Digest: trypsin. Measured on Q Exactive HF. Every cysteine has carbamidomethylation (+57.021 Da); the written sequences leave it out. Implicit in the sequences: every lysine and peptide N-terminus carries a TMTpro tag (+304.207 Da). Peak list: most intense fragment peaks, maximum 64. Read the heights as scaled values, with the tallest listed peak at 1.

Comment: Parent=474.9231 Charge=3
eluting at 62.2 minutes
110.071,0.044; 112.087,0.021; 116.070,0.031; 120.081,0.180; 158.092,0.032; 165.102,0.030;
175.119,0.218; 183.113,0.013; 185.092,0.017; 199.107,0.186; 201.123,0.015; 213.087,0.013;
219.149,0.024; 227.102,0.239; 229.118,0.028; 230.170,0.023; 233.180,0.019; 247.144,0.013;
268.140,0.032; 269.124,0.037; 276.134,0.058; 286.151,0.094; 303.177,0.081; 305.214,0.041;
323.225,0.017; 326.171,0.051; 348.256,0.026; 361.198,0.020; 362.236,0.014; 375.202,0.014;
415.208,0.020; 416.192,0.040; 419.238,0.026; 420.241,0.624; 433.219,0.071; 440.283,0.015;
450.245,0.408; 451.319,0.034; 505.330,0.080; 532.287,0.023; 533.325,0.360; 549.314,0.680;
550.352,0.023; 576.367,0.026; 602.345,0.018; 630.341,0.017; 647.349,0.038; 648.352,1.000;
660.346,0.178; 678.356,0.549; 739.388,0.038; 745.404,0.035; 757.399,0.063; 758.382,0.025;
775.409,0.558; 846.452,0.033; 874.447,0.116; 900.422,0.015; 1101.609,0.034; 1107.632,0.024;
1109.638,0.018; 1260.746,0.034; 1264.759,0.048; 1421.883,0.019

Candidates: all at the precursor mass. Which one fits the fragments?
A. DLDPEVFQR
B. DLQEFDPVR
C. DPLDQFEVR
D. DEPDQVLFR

(A)

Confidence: 99%
Fragment ions:
m/z 112.09: imm R-NH3
m/z 120.08: imm F
m/z 158.09: y1-NH3+
m/z 175.12: y1+
m/z 185.09: internal DP-CO
m/z 199.11: internal PE-CO
m/z 201.12: internal LD-CO
m/z 213.09: internal DP
m/z 219.15: internal VF-CO
m/z 227.10: internal PE
m/z 229.12: internal LD
m/z 247.14: internal VF
m/z 276.13: internal FQ
m/z 286.15: y2-NH3+
m/z 303.18: y2+
m/z 305.21: whole tag
m/z 326.17: internal LDP
m/z 375.20: internal VFQ
m/z 420.24: b1+
m/z 433.22: y3-NH3+
m/z 450.25: y3+
m/z 505.33: a2+
m/z 532.29: y4-NH3+
m/z 533.33: b2+
m/z 549.31: y4+
m/z 630.34: b3-H2O+
m/z 648.35: b3+
m/z 660.35: y5-H2O+
m/z 678.36: y5+
m/z 745.40: b4+
m/z 757.40: y6-H2O+
m/z 758.38: y6-NH3+
m/z 775.41: y6+
m/z 846.45: a5+
m/z 874.45: b5+